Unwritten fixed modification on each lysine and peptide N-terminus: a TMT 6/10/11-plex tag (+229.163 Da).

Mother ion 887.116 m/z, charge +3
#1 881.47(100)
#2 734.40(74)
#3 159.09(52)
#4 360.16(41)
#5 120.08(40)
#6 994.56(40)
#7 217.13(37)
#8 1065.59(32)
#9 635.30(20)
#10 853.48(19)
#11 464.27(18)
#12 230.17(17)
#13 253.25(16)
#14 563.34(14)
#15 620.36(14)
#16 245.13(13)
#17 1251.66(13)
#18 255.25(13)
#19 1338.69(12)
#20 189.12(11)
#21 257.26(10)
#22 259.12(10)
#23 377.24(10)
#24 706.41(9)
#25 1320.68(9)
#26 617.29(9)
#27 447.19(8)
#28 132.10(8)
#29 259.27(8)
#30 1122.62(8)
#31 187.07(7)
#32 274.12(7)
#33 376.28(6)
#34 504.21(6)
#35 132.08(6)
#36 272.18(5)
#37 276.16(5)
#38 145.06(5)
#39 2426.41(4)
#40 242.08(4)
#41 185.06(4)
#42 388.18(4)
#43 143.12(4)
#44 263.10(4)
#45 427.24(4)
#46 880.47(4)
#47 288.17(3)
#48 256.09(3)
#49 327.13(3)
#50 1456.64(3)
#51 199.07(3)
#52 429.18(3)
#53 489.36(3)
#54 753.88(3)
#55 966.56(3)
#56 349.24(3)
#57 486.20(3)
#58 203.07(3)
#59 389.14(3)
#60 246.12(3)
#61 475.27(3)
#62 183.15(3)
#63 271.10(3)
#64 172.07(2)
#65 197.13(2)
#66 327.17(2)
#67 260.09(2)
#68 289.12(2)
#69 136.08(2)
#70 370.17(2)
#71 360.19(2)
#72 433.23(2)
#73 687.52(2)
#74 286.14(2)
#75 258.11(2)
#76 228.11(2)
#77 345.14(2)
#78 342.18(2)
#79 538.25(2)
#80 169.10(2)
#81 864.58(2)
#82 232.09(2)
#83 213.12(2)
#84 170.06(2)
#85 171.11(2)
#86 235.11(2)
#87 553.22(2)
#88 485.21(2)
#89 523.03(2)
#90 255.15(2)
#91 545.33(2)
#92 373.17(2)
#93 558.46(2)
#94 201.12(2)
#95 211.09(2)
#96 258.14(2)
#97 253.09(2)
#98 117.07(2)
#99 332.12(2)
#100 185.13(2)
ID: FSVGNFLAGESWISGSGVPFDSGL (99%)
Chemical formula: C120[13C]4H180N27[15N]O37
Backbone bonds with an ion: 16 of 23
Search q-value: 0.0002
From protein: Pectinesterase (KIW84_070320, A0A9D4VGH9)
Position in protein: 512-535
Organism: Pisum sativum
Measured neutral mass: 2658.326 Da
Annotated peaks: b6 881.47, b5 734.40, immonium W 159.09, int. PFD 360.16, immonium F 120.08, b7 994.56, int. PF-CO 217.13, b8 1065.59, y6 635.30, a6 853.48, b2 464.27, cleaved tag 230.17, b3 563.34, b4 620.36, int. PF 245.13, b10 1251.66, b11 1338.69, y2 189.12, b1 377.24, a5 706.41, b11-H2O 1320.68, y6-H2O 617.29, int. PFDS 447.19, y1 132.10, b9 1122.62, int. GE 187.07, int. SW 274.12, int. PFDSG 504.21, y3 276.16, int. SG 145.06, int. DSG-H2O 242.08, int. DS-H2O 185.06, int. FD 263.10, a7 966.56, a1 349.24, int. DS 203.07, int. SW-CO 246.12, int. GN 172.07, int. VP 197.13, int. DSG 260.09, int. SGSG 289.12, int. AGE 258.11, int. AGES 345.14, y5 538.25, int. SGS 232.09, y2-H2O 171.11, int. FD-CO 235.11, b3-H2O 545.33, y4-H2O 373.17, int. IS 201.12, y3-H2O 258.14, int. SG-CO 117.07, int. LA 185.13

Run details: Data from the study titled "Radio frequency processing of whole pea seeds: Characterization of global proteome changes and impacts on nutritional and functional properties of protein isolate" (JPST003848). Sample: Lathyrus oleraceus subsp. oleraceus. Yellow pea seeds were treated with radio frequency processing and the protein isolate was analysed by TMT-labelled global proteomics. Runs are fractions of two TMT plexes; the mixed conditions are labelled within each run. Recorded for this sample: material: seed protein isolate. The peptides result from digestion with trypsin. The measurements were made on Q Exactive.